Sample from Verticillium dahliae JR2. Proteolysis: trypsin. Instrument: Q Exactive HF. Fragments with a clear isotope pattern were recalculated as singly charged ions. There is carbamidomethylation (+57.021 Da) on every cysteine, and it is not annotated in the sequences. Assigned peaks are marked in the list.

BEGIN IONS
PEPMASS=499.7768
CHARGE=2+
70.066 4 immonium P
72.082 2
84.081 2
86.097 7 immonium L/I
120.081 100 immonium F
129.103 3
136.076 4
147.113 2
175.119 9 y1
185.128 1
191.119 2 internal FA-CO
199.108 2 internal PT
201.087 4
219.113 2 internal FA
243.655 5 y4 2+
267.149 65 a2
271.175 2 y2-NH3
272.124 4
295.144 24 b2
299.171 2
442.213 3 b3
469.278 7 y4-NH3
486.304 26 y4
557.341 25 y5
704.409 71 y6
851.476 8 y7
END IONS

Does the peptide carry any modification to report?
Modifications to report: none.

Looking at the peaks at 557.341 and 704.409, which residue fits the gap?
The peaks are 147.068 apart, matching phenylalanine (F) with residue mass 147.068.

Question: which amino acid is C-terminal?
The residue is arginine (R).

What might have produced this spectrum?
1) FFFAPTIR, 99%

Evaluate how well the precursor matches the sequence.
Against the calculated m/z of 499.7765, the error is +0.5 ppm.

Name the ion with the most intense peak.
m/z 120.081 = immonium F; the immonium ion of phenylalanine.

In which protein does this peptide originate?
GST N-terminal domain-containing protein (BJF96_g5216, A0A2J8FPP6), residues 34 to 41.